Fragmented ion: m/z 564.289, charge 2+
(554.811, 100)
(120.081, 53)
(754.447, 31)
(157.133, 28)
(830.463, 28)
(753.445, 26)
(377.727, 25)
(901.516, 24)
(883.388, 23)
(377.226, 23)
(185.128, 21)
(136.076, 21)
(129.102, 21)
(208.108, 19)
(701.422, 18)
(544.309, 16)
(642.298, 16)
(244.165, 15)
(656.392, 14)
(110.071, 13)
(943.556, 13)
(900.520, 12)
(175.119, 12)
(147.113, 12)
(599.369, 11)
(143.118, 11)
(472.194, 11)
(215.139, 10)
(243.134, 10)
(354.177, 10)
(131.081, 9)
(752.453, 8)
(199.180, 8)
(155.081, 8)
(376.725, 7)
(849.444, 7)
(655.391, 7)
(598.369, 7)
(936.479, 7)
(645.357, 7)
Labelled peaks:
- 883.388: b9
- 110.071: imm(H)
- 143.118: a2
Candidates, best first:
1) VAHAMMGQGII (possible, 60%)
2) something unlisted (possible, 40%)
Observed mass: 1126.563 Da
Likely interfering peptide: HGYNIGLSGFTPAGTAK [z=3] - y1 147.113, b4 472.194, y6 544.309, b6 642.298, y7 645.357, y9 849.444, y10 936.479

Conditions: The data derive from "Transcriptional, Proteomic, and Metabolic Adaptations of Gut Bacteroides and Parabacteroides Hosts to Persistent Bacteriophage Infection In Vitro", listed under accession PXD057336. Protease: trypsin. Spectra from Orbitrap Exploris 480, fragmentation method HCD.